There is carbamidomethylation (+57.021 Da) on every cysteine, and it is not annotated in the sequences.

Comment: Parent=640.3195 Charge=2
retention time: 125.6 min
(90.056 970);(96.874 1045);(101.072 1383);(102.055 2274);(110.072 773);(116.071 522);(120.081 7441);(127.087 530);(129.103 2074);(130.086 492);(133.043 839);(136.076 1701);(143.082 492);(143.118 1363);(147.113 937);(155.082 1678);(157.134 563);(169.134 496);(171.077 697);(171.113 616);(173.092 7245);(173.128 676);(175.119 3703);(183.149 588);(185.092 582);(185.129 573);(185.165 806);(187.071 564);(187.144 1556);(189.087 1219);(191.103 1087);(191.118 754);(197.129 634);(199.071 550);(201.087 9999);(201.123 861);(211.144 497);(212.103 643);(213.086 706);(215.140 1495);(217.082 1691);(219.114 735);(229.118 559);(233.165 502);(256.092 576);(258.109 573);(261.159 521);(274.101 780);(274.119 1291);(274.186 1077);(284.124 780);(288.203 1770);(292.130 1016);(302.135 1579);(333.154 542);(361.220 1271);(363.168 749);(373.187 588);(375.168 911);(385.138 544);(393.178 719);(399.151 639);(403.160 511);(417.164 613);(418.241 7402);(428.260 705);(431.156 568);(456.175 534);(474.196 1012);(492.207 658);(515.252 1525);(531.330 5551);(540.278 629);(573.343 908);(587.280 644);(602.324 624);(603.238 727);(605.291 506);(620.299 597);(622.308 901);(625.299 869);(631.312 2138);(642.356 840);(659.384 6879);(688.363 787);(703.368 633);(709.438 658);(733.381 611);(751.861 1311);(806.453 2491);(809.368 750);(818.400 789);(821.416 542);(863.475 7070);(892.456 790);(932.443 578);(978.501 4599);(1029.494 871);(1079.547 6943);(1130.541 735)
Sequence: AETDGFQLGSVR
ID confidence: 99%
Calculated mass: 1278.6204 Da | Mass error: +3.1 ppm | Backbone bonds with an ion: 10 of 11 | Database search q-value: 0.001 | Precursor neutral mass: 1278.624 Da
Annotated peaks:
m/z 101.072: Imm-Q
m/z 102.055: Imm-E
m/z 120.081: Imm-F
m/z 143.118: internal LG-CO
m/z 171.113: internal LG
m/z 173.092: a2
m/z 175.119: y1
m/z 189.087: internal TD-CO
m/z 199.071: internal TD-H2O
m/z 201.087: b2
m/z 217.082: internal TD
m/z 256.092: internal TDG-H2O
m/z 274.101: internal TDG
m/z 274.186: y2
m/z 284.124: b3-H2O
m/z 302.135: b3
m/z 333.154: internal GFQ
m/z 361.220: y3
m/z 399.151: b4-H2O
m/z 417.164: b4
m/z 418.241: y4
m/z 456.175: b5-H2O
m/z 531.330: y5
m/z 540.278: y10++
m/z 603.238: b6-H2O
m/z 631.312: prec-H2O++
m/z 642.356: y6-NH3
m/z 659.384: y6
m/z 806.453: y7
m/z 863.475: y8
m/z 978.501: y9
m/z 1079.547: y10

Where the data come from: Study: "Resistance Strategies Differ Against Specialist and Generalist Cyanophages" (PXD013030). The sample: organism: Synechococcus; treatment: cyanophage infection. Protease for the digest: trypsin. Fragmentation was carried out by HCD, with Q Exactive as the instrument.